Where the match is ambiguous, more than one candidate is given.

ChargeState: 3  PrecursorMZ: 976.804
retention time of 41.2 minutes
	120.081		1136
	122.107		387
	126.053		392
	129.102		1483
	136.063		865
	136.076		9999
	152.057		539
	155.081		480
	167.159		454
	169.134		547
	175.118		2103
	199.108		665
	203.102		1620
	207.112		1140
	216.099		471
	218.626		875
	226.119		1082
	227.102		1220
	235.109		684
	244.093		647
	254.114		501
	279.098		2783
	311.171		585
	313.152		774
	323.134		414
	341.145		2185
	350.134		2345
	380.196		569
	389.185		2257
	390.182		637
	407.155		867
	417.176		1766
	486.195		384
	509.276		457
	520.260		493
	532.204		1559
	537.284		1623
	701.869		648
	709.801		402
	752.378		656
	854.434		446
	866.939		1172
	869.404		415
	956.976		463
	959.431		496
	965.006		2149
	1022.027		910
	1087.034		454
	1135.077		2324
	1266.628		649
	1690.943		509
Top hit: (-17.03)-QAAYDQPENPVTQTPQEQRVQPHQR
Reliability: fairly confident, 90%
Modifications: cyclisation to pyroglutamate on the N-terminus; Calculated mass: 2927.3910 Da; Intensity explained: 73%; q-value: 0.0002
Matched peaks:
136.076: Y immonium
155.081: a2
175.118: y1
199.108: internal TP
207.112: internal AY-CO
216.099: internal DQ-CO
226.119: a3
227.102: internal PE
235.109: internal AY
244.093: internal DQ
254.114: b3
279.098: internal YD
311.171: internal NPV
341.145: internal DQP
350.134: internal AYD
389.185: a4
407.155: internal YDQ
417.176: b4
520.260: y4-NH3
532.204: b5
537.284: y4
701.869: y11^2
866.939: y14^2
965.006: y16^2
1022.027: y17^2
1135.077: y19^2

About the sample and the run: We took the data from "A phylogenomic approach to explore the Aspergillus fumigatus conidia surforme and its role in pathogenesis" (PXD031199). Recorded for this sample: material: conidial surface peptides (trypsin shaving); medium: potato dextrose agar. Digestion was done with trypsin. The instrument used was Q Exactive HF.